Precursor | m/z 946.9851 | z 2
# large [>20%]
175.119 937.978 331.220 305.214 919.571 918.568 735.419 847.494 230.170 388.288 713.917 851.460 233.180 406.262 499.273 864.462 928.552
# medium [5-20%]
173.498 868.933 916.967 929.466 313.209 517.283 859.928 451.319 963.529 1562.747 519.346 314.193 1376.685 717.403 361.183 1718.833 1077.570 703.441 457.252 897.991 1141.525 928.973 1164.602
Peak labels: 175.12 is y1 +R, 331.22 is y2 +R, 517.28 is y4 +AD, 406.26 is b1 +(+304.21)-T, 519.35 is b2 +L, 735.42 is b4 +TD, 864.46 is b5 +E, 963.53 is b6 +V, 1077.57 is b7 +N, 1164.60 is b8 +S, 1376.69 is b10 +PD, 1562.75 is b12 +AD, 1718.83 is b13 +R, 859.93 is b13²⁺, 313.21 is y2-H2O, 314.19 is y2-NH3, 499.27 is y4-H2O, 1141.53 is y10-NH3, 717.40 is b4-H2O, 937.98 is precursor-H2O²⁺, 305.21 is cleaved tag
Possible identities:
1. (+304.21)-TLTDEVNSPDADRR (confident)
PTMs: a TMTpro tag on the N-terminus
Molecular formula: C71[13C]7H130N22[15N]2O30
Calculated mass: 1891.9560 Da
Explained intensity: 57%
Backbone bonds with an ion: 10 of 13
Observed mass: 1891.956 Da
Stretches of unproven order: T3-D4, P9-D10, A11-D12

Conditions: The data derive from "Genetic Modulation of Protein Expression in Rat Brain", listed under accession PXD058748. Source species: Rattus norvegicus. The sample: material: whole brain. The digest was prepared with trypsin. Spectra from Orbitrap Fusion, fragmentation method HCD.